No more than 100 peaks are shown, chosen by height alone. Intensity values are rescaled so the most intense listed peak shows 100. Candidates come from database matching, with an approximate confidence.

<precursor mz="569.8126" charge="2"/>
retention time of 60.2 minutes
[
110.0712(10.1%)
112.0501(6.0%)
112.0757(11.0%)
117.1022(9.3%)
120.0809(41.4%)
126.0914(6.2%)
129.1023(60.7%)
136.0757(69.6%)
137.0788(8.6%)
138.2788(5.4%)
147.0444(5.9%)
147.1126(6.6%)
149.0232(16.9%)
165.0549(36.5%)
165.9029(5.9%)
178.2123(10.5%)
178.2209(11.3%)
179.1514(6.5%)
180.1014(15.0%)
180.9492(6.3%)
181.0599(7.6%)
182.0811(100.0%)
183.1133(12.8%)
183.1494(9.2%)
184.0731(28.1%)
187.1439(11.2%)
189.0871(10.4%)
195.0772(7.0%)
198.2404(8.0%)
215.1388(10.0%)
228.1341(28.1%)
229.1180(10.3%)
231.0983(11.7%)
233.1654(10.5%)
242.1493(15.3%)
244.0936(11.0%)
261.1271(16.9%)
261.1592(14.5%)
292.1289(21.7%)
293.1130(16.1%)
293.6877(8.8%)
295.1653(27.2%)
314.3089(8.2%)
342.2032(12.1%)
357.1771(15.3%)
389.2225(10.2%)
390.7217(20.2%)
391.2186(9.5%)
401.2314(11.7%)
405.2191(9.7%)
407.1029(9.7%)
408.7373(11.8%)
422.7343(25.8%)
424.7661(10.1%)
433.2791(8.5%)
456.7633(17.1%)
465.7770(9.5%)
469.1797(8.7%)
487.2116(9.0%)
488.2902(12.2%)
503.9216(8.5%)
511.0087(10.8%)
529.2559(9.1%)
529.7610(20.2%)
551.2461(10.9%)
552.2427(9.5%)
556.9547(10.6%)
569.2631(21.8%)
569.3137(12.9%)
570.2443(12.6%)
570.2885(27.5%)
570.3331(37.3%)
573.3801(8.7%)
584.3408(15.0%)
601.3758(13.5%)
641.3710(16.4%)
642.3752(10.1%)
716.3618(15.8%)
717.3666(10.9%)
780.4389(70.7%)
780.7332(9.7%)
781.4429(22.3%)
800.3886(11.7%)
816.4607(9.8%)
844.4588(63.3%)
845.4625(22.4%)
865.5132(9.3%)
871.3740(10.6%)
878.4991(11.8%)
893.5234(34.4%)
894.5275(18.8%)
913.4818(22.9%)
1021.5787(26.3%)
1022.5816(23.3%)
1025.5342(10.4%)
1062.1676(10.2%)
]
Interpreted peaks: 182.0811 (y1+), 295.1653 (y2+), 878.4991 (y7+), 1025.5342 (y8+), 261.1271 (b2+), 389.2225 (b3+), 488.2902 (b4+), 601.3758 (b5+), 844.4588 (b7+), 422.7343 (b7++), 573.3801 (a5+), 816.4607 (a7+), 357.1771 (internal-LNE), 136.0757 (imm. Y), 137.0788 (imm. Y isotope), 845.4625 (b7+ isotope)
Assignment: LM[+15.9949]KVLNELY
Chance of being right: 99%
Formula: C52H87N11O15S; Calculated mass: 1137.6104 Da; Stretches of unproven order: N6-E7

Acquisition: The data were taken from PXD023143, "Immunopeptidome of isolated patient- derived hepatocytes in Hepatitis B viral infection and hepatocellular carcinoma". The sample was taken from Homo sapiens. Sample details: extract: HLA-I bound peptides (immunoprecipitation). The peptides were not produced by a protease digestion step. The measurements used Orbitrap Fusion Lumos as the mass spectrometer and HCD for fragmentation.